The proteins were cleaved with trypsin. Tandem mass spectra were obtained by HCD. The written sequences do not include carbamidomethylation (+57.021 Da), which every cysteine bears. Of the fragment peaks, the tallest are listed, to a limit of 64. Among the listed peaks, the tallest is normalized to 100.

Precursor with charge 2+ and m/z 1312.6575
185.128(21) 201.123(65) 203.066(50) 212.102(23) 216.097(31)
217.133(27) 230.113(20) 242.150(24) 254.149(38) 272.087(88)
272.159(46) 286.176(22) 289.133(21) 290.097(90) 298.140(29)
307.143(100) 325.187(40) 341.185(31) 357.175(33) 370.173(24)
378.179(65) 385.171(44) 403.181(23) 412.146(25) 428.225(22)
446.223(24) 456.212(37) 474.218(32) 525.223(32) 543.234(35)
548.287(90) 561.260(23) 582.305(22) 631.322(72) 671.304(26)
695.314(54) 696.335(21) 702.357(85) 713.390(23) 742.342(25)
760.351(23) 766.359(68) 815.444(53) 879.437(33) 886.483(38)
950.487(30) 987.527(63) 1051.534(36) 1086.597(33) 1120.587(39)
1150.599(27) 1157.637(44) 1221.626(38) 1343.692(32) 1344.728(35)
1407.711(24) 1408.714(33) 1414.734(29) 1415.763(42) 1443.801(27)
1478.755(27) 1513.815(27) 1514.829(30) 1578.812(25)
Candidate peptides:
#1 SDSLASAGATSVVAWAVTALAM[+15.9949]GLACK - very strong
PTMs: oxidation on M22; Formula: C112H186N30O38S2; Mass error: +0.7 ppm; Intensity explained: 78%; Backbone bonds with an ion: 18 of 26; Precursor neutral mass: 2623.300 Da
Peak identities:
mz,ion
185.128,internal LA
201.123,internal SL
203.066,b2
212.102,internal ASA-H2O
216.097,internal SAG
230.113,internal ASA
242.150,internal GLA
254.149,internal SLA-H2O
272.087,b3-H2O
272.159,internal SLA
286.176,internal SVV
289.133,y2-H2O
290.097,b3
307.143,y2
378.179,y3
385.171,b4-H2O
403.181,b4
428.225,internal VAWA
446.223,a5
456.212,b5-H2O
474.218,b5
543.234,b6-H2O
548.287,y5
561.260,b6
631.322,y6-CH4SO
671.304,b8-H2O
695.314,y6
702.357,y7-CH4SO
742.342,b9-H2O
760.351,b9
766.359,y7
815.444,y8-CH4SO
879.437,y8
886.483,y9-CH4SO
950.487,y9
987.527,y10-CH4SO
1051.534,y10
1086.597,y11-CH4SO
1150.599,y11
1157.637,y12-CH4SO
1221.626,y12
1407.711,y13
1408.714,y13 isotope
1478.755,y14
1513.815,y15-CH4SO
1514.829,y15-CH4SO isotope